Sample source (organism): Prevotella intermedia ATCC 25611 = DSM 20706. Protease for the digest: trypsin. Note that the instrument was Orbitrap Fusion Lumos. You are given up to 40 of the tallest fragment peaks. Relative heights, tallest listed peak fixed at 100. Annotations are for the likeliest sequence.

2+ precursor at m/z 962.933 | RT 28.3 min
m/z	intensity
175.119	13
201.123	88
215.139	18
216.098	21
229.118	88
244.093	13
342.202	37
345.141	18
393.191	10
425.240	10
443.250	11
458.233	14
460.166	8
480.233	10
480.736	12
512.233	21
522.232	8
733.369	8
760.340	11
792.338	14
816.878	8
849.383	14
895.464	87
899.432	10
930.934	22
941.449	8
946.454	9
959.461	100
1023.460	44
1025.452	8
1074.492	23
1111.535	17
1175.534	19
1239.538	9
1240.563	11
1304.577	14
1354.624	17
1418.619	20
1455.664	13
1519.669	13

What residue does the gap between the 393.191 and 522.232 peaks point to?
A difference of 129.041 is observed; it matches glutamate (E), residue mass 129.043.

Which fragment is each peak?
| m/z | ion |
|---|---|
| 175.119 | y1 |
| 393.191 | y3 |
| 522.232 | y4 |
| 1023.460 | y8 |
| 512.233 | y8++ |
| 1239.538 | y10 |
| 792.338 | y13++ |
| 229.118 | b2 |
| 342.202 | b3 |
| 443.250 | b4 |
| 458.233 | y4-CH4SO |
| 733.369 | y6-CH4SO |
| 959.461 | y8-CH4SO |
| 480.233 | y8-CH4SO++ |
| 1074.492 | y9-CH4SO |
| 1175.534 | y10-CH4SO |
| 1304.577 | y11-CH4SO |
| 1418.619 | y12-CH4SO |
| 1519.669 | y13-CH4SO |
| 760.340 | y13-CH4SO++ |
| 425.240 | b4-H2O |
| 201.123 | a2 |
| 930.934 | prec-CH4SO++ |
| 345.141 | internal TNE |
| 460.166 | internal NETD |

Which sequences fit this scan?
DILTNETDPEM[Oxidation]KEM[Oxidation]AR (99%)

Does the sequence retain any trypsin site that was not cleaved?
Missed cleavages: 1; C-terminal to K12.